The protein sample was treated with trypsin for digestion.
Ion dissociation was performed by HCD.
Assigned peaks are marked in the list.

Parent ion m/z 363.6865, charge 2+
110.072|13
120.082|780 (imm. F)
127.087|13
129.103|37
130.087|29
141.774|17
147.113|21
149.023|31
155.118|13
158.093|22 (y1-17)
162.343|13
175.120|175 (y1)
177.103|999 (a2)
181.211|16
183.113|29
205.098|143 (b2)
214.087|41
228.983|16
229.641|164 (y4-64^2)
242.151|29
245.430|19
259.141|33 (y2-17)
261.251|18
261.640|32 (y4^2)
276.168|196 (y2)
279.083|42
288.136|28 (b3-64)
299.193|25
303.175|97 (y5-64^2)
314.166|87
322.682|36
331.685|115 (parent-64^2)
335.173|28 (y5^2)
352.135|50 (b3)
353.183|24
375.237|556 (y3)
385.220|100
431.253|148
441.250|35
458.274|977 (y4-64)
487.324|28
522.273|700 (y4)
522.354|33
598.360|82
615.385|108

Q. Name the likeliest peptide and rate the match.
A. GFM(+15.99)VTR (prob. 0.99)

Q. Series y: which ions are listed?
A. y1, y2, y3, y4 and y5.

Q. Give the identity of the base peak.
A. Ion: a2. m/z: 177.103. Corresponds to the first 2 residues (GF), charge 1+, minus CO.

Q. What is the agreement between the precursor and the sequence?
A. m/z calculated: 363.6838. Resulting error: +7.4 ppm.

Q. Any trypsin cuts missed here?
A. Zero missed sites.